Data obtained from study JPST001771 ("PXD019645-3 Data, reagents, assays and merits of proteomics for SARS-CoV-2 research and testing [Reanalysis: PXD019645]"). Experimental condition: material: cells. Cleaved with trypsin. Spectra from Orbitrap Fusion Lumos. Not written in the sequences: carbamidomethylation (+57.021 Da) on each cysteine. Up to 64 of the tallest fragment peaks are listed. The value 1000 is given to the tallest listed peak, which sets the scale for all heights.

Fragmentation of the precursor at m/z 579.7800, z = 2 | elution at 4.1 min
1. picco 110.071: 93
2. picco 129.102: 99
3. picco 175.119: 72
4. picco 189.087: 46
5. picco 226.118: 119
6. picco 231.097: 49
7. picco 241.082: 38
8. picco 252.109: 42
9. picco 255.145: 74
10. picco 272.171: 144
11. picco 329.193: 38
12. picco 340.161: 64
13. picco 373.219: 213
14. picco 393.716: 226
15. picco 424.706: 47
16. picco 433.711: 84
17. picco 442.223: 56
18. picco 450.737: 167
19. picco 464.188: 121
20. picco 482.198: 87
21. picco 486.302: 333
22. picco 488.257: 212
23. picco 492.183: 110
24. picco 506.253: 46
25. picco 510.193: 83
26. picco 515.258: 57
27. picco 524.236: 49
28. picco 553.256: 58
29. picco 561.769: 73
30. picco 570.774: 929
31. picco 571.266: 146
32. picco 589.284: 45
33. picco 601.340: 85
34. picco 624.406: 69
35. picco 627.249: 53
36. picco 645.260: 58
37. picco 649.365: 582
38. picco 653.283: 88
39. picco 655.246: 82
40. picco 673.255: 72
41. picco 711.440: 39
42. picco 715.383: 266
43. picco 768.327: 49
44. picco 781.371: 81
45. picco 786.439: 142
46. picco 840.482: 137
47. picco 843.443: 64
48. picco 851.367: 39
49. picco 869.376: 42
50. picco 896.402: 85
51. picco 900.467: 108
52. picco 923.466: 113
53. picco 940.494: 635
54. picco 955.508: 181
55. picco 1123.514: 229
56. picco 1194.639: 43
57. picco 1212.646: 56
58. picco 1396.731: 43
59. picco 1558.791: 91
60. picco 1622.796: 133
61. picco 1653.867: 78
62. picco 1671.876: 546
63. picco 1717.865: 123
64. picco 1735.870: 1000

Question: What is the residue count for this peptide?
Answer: 9 residues long.

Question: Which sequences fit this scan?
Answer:
1. EENHYLTPR	99%

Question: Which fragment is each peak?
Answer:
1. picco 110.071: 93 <Imm-H>
2. picco 129.102: 99 <none>
3. picco 175.119: 72 <y1>
4. picco 189.087: 46 <none>
5. picco 226.118: 119 <none>
6. picco 231.097: 49 <a2>
7. picco 241.082: 38 <b2-H2O>
8. picco 252.109: 42 <int(NH)>
9. picco 255.145: 74 <y2-NH3>
10. picco 272.171: 144 <y2>
11. picco 329.193: 38 <none>
12. picco 340.161: 64 <none>
13. picco 373.219: 213 <y3>
14. picco 393.716: 226 <y6²⁺>
15. picco 424.706: 47 <none>
16. picco 433.711: 84 <none>
17. picco 442.223: 56 <y7-NH3²⁺>
18. picco 450.737: 167 <y7²⁺>
19. picco 464.188: 121 <none>
20. picco 482.198: 87 <a4>
21. picco 486.302: 333 <y4>
22. picco 488.257: 212 <none>
23. picco 492.183: 110 <b4-H2O>
24. picco 506.253: 46 <y8-H2O²⁺>
25. picco 510.193: 83 <b4>
26. picco 515.258: 57 <y8²⁺>
27. picco 524.236: 49 <none>
28. picco 553.256: 58 <none>
29. picco 561.769: 73 <none>
30. picco 570.774: 929 <p-H2O²⁺>
31. picco 571.266: 146 <p-NH3²⁺>
32. picco 589.284: 45 <none>
33. picco 601.340: 85 <none>
34. picco 624.406: 69 <none>
35. picco 627.249: 53 <none>
36. picco 645.260: 58 <a5>
37. picco 649.365: 582 <y5>
38. picco 653.283: 88 <none>
39. picco 655.246: 82 <b5-H2O>
40. picco 673.255: 72 <b5>
41. picco 711.440: 39 <none>
42. picco 715.383: 266 <none>
43. picco 768.327: 49 <b6-H2O>
44. picco 781.371: 81 <none>
45. picco 786.439: 142 <none>
46. picco 840.482: 137 <none>
47. picco 843.443: 64 <none>
48. picco 851.367: 39 <none>
49. picco 869.376: 42 <b7-H2O>
50. picco 896.402: 85 <none>
51. picco 900.467: 108 <y7>
52. picco 923.466: 113 <none>
53. picco 940.494: 635 <none>
54. picco 955.508: 181 <none>
55. picco 1123.514: 229 <none>
56. picco 1194.639: 43 <none>
57. picco 1212.646: 56 <none>
58. picco 1396.731: 43 <none>
59. picco 1558.791: 91 <none>
60. picco 1622.796: 133 <none>
61. picco 1653.867: 78 <none>
62. picco 1671.876: 546 <none>
63. picco 1717.865: 123 <none>
64. picco 1735.870: 1000 <none>

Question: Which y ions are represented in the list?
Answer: y1, y2, y3, y4, y5, y6, y7 and y8.

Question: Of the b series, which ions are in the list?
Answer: b4 and b5.